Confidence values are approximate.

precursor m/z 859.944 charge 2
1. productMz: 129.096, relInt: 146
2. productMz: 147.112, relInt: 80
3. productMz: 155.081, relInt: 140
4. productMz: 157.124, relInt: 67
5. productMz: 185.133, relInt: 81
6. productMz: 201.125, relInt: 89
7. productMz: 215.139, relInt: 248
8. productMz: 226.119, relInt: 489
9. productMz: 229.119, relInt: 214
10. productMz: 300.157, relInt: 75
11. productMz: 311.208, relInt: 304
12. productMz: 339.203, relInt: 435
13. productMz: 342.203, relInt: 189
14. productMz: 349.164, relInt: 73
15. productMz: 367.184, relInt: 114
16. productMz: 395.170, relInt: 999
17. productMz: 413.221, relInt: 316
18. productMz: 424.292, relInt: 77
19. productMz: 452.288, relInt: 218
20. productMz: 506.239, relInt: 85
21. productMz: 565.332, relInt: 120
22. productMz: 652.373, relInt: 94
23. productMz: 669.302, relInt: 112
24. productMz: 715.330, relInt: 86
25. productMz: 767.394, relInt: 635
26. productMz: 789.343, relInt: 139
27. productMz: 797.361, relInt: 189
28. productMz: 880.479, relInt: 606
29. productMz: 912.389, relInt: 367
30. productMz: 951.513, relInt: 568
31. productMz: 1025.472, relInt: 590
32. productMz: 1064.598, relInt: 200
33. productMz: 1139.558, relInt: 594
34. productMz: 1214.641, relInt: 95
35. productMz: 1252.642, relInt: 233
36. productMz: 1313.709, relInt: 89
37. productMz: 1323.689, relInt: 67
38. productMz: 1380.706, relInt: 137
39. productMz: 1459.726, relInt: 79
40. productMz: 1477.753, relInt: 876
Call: EIPGAIILDQYNNMK
Confidence: very likely
PTMs: none | Bond coverage: 6 of 14 | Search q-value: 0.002 | Measured neutral mass: 1717.873 Da
Assignments: {"y1": 147.112, "a2": 215.139, "y4": 506.239, "y5": 669.302, "y6": 797.361, "y7": 912.389, "y8": 1025.472, "y13-NH3": 1459.726}

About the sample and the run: Enzyme: trypsin.